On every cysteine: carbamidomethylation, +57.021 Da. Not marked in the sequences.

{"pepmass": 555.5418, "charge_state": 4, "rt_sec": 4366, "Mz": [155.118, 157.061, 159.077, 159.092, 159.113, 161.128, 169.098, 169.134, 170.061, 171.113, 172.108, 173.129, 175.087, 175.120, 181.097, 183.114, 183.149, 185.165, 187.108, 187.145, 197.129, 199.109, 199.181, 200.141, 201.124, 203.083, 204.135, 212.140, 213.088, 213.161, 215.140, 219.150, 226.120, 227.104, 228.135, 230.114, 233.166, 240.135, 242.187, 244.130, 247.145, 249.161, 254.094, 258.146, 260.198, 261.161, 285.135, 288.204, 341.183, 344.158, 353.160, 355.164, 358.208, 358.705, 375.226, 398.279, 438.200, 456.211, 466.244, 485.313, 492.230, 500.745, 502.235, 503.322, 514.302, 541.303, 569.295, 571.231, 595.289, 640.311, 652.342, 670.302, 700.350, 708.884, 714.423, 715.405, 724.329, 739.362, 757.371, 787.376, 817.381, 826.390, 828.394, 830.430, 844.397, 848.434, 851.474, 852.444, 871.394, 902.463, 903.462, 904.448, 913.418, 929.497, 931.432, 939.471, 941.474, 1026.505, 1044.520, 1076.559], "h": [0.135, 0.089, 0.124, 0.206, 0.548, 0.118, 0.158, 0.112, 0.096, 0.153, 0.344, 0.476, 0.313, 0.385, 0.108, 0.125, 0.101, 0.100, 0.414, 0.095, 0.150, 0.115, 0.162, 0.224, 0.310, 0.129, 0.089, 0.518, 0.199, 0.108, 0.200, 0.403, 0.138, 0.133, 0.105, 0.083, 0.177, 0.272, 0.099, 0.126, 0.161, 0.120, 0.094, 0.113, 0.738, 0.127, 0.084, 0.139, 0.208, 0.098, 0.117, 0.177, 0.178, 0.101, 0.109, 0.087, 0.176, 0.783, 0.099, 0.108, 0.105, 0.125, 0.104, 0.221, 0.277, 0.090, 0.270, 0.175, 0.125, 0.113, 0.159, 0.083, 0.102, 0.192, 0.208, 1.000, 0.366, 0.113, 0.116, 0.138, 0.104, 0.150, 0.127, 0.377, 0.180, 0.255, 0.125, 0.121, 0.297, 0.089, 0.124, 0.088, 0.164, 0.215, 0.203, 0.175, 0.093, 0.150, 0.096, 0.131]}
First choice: VSSLTNHFGSIFVDPDKDIK
Estimated confidence: 90%
Modified residues: none
Chemical formula: C100H155N25O32
Monoisotopic mass: 2218.1270 Da
Error: +5.0 ppm
Backbone bonds with an ion: 8 of 19
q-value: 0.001
Source protein: Exported protein (KsCSTR_21230, Q1Q303)
Position in protein: 169-188
Neutral mass: 2218.138 Da
Order taken from the database: V1-S2, S3-I11, P15-D16, I19-K20
Fragment assignments: 159.113 is a2, 169.098 is b2-H2O, 187.108 is b2, 240.135 is internal-GSI-H2O, 242.187 is y2-H2O, 258.146 is internal-GSI, 260.198 is y2, 341.183 is internal-PDK, 353.160 is internal-TNH, 358.208 is y6^2, 375.226 is y3, 456.211 is internal-DPDK, 466.244 is internal-LTNH, 485.313 is y4-H2O, 503.322 is y4, 569.295 is internal-PDKDI, 715.405 is y6, 830.430 is y7, 929.497 is y8, 1076.559 is y9

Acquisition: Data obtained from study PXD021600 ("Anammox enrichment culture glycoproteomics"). Species listed for the study: Candidatus Kuenenia stuttgartensis and Candidatus Brocadia sapporoensis. Sample conditions: material: enrichment culture biomass. Proteolysis: trypsin. MS instrument: Q Exactive | fragmentation: HCD.